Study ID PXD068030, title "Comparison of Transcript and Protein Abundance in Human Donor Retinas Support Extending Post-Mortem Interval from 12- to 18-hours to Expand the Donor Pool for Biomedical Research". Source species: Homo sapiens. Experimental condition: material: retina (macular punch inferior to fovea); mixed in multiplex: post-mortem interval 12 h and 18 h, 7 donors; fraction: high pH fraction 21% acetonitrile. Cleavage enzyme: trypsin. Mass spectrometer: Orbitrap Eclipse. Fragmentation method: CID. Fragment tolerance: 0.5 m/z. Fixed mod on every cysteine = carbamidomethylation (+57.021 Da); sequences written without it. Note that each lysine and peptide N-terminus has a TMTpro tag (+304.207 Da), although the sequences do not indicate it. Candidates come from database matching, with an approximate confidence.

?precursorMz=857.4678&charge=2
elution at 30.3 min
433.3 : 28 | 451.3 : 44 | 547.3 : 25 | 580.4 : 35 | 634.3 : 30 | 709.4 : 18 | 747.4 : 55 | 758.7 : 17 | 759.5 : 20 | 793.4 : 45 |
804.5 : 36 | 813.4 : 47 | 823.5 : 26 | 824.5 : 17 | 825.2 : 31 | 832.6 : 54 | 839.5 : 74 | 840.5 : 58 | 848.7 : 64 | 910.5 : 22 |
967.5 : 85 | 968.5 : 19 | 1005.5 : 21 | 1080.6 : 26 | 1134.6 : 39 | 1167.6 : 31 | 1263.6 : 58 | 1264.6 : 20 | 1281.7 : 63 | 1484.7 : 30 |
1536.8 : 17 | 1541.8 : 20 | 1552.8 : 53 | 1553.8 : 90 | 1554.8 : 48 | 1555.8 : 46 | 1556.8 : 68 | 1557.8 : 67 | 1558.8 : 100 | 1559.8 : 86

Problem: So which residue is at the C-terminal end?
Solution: Lysine, symbol K.

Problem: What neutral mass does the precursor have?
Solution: The value is 1712.921 Da, the product of (m/z − 1.00728) and 2.

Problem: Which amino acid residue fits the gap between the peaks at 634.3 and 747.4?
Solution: Measured gap 113.1 versus residue mass 113.1: a match to leucine or isoleucine (L/I).

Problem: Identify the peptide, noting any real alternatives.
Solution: QNSLGSNEEK
Estimated confidence: 99%
Alternative assignments: n/a

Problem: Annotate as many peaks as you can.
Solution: b1 433.3; y1 451.3; b2 547.3; y2 580.4; b3 634.3; y3 709.4; b4 747.4; b5 804.5; y4 823.5; y4 isotope 824.5; precursor-18(2+) 848.7; y5 910.5; y6 967.5; y6 isotope 968.5; b7 1005.5; y7 1080.6; b8 1134.6; y8 1167.6; b9 1263.6; y9 1281.7

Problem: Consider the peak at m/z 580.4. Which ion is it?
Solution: The peak at m/z 580.4 is y2: the last 2 residues (EK), charge 1+.

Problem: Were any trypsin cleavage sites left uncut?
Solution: None present.

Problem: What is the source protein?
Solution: WW domain-binding protein 4 (WBP4, O75554), residues 275 to 284.

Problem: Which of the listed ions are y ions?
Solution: y1, y2, y3, y4, y5, y6, y7, y8 and y9.